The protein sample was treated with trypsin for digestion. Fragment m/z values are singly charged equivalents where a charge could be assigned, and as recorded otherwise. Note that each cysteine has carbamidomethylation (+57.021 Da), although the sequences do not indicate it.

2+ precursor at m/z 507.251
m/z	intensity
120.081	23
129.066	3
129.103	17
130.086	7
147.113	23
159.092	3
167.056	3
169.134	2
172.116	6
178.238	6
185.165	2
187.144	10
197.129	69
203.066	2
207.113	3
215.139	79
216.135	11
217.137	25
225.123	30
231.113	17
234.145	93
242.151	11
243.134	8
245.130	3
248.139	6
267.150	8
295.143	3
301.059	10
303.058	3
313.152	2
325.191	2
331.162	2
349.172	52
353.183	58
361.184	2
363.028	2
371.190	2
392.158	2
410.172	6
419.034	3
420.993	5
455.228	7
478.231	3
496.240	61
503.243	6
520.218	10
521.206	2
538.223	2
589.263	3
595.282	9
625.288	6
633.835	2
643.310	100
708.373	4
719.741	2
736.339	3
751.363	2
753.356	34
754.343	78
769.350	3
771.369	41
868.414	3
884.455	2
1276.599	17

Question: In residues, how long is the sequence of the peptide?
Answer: It has 8 residues.

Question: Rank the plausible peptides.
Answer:
  ELQFFDSK, almost certain

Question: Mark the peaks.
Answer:
120.081: immonium F
129.103: y1-H2O+
130.086: y1-NH3+
147.113: y1+
203.066: internal DS
215.139: a2+
216.135: y2-H2O+
225.123: b2-H2O+
234.145: y2+
242.151: internal LQ
243.134: b2+
267.150: internal FF-CO
295.143: internal FF
313.152: y5-H2O++
331.162: y3-H2O+
349.172: y3+
353.183: b3-H2O+
371.190: b3+
410.172: internal FFD
478.231: y4-H2O+
496.240: y4+
643.310: y5+
753.356: y6-H2O+
754.343: y6-NH3+
771.369: y6+
884.455: y7+

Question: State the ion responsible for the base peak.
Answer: It is y5+ at m/z 643.310: the last 5 residues (FFDSK), charge 1+.